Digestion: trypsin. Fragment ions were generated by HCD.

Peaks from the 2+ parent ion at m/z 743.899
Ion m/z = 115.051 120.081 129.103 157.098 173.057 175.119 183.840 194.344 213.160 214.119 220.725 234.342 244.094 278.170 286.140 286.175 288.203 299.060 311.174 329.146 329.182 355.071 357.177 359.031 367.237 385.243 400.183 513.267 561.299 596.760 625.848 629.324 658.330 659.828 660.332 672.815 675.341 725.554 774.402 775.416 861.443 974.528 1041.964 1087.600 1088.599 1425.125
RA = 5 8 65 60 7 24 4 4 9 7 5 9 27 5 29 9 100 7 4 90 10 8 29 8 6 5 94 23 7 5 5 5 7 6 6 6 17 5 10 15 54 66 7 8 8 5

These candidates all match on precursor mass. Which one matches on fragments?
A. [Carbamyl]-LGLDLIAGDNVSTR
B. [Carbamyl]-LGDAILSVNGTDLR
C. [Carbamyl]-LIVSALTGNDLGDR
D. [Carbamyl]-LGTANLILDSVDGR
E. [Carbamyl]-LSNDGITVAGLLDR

The answer is B. The b and y ion matches total 3 for A, 11 for B, 2 for C, 3 for D and 2 for E.

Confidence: secure, 99%
What each peak is:
129.103: a1
157.098: b1
173.057: internal GD
175.119: y1
214.119: b2
244.094: internal GDA
288.203: y2
329.146: b3
357.177: internal GDAI
385.243: internal AILS
400.183: b4
513.267: b5
561.299: y5
675.341: y6
861.443: y8
974.528: y9